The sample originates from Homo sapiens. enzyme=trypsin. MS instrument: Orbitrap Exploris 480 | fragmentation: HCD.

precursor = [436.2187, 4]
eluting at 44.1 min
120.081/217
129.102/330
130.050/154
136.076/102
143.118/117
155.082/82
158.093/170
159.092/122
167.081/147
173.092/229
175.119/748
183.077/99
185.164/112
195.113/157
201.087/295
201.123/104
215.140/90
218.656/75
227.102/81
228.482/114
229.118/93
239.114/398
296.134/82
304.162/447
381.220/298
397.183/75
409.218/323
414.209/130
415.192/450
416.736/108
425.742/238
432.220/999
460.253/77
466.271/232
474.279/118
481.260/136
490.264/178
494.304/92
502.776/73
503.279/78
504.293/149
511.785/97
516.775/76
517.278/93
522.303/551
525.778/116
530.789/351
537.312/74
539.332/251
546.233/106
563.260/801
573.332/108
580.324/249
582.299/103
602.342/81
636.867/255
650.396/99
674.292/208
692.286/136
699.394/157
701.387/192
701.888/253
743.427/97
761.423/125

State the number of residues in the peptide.
The peptide has 15 residues.

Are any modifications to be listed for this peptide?
None to report.

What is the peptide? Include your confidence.
HTGILKEAEAEMQER [99%]

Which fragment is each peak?
158.093 is y1-17; 173.092 is int. EA-28; 175.119 is y1; 183.077 is int. EA-18; 201.087 is int. EA; 239.114 is b2; 296.134 is b3; 304.162 is y2; 381.220 is b7-18^2; 409.218 is b4; 414.209 is y3-18; 415.192 is y3-17; 416.736 is b8-18^2; 425.742 is b8^2; 432.220 is y3; 481.260 is b9-18^2; 490.264 is b9^2; 504.293 is b5-18; 516.775 is b10-18^2; 517.278 is b10-18^2 iso1; 522.303 is b5; 525.778 is b10^2; 546.233 is y4-17; 563.260 is y4; 650.396 is b6; 674.292 is y5-18; 761.423 is b7-18

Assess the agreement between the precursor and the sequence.
The deviation from the calculated m/z of 436.2189 is -0.5 ppm.

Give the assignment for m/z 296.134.
What appears at m/z 296.134 is b3, namely the first 3 residues (HTG), charge 1+.

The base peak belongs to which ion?
That peak, m/z 432.220, is y3: the last 3 residues (QER), charge 1+.

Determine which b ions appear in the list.
b2, b3, b4, b5, b6, b8, b9 and b10.